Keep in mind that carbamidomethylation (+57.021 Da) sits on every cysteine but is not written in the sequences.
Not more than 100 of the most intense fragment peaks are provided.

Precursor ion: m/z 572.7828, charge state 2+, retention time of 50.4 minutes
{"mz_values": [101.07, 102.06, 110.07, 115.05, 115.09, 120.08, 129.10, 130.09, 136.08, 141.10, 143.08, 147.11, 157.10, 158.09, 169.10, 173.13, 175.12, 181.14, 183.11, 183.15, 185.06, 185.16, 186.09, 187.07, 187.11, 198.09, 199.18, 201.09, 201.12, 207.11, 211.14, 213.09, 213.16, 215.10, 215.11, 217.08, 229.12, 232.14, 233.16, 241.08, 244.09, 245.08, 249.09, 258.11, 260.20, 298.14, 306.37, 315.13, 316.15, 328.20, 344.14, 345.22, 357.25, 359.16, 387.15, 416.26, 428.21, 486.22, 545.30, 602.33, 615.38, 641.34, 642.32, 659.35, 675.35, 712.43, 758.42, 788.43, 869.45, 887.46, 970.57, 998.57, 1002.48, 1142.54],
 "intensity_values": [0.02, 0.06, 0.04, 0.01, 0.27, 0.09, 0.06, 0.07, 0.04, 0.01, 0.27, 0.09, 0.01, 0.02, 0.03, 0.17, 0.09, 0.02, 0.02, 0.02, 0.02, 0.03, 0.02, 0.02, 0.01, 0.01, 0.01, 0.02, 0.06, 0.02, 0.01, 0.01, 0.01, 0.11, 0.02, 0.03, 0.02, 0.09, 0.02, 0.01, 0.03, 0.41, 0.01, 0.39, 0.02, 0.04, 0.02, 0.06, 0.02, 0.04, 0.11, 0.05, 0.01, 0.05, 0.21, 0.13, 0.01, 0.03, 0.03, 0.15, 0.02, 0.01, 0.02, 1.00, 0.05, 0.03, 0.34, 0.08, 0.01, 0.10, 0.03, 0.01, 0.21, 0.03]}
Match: (carb)-VDEVGGEALGR
Probability: 99%
Modifications: carbamylation on the N-terminus
Elemental formula: C46H77N15O19
Calculated mass: 1143.5520 Da
Precursor mass error: -0.8 ppm
Share of listed intensity explained: 77%
From protein: Hemoglobin subunit beta (HBB, P68871)
Neutral mass: 1143.551 Da
Order not fixed by the main ion series: none
Labelled peaks: imm. E at 102.06, internal-GG at 115.05, a1 at 115.09, internal-VG-CO at 129.10, b1 at 143.08, internal-VG at 157.10, y1-NH3 at 158.09, y1 at 175.12, internal-GE at 187.07, internal-EA at 201.09, internal-EV-CO at 201.12, y2-NH3 at 215.11, internal-DE-CO at 217.08, internal-EV at 229.12, y2 at 232.14, internal-GGE at 244.09, internal-DE at 245.08, b2 at 258.11, internal-GGEA at 315.13, y3-NH3 at 328.20, internal-DEV at 344.14, y3 at 345.22, a3 at 359.16, b3 at 387.15, y4 at 416.26, b4 at 486.22, y5 at 545.30, y6 at 602.33, y7-H2O at 641.34, y7-NH3 at 642.32, y7 at 659.35, y8 at 758.42, y9-H2O at 869.45, y9 at 887.46, y10 at 1002.48

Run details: The sample material stems from Homo sapiens. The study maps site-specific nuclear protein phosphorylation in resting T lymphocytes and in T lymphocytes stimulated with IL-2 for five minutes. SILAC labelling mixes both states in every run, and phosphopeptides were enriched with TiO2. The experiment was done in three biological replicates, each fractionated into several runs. Sample conditions: material: T lymphocyte nuclei; silac mix: resting vs IL-2 stimulated 5 min. Note that fragmentation was by HCD.